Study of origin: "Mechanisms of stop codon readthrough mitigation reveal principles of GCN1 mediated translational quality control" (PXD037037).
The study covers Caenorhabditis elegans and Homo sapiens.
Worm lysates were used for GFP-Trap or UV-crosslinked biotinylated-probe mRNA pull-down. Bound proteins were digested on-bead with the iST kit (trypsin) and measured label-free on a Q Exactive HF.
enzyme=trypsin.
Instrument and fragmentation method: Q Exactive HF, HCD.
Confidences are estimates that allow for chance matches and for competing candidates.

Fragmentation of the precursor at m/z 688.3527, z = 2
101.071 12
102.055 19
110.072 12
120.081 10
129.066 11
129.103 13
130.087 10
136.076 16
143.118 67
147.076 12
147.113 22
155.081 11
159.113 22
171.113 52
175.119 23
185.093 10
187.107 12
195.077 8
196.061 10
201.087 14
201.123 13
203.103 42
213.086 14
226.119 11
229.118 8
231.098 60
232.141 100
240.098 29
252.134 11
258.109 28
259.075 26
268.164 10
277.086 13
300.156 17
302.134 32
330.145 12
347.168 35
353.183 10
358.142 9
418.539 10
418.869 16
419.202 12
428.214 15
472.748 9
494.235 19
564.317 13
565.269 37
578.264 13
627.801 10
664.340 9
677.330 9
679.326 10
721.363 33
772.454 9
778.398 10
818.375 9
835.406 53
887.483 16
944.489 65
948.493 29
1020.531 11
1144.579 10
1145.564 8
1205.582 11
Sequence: AVEQLNGVAFN[Deamidated]GR
Estimated probability: 0.99
Precursor error: +1.2 ppm; Bonds covered: 11 of 12; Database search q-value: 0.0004; From protein: RRM domain-containing protein (CELE_R06C1.4, O62337); Location: 63-75; Measured neutral mass: 1374.691 Da
Identified fragments:
- imm(Q), 101.071
- imm(E), 102.055
- imm(F), 120.081
- a2, 143.118
- b2, 171.113
- y1, 175.119
- VE-CO internal, 201.123
- VE internal, 229.118
- y2, 232.141
- EQ-H2O internal, 240.098
- EQ internal, 258.109
- b3, 300.156
- y3-NH3, 330.145
- y3, 347.168
- b4, 428.214
- y4, 494.235
- y5, 565.269
- y6, 664.340
- y7, 721.363
- y8-NH3, 818.375
- y8, 835.406
- y9, 948.493
- y11, 1205.582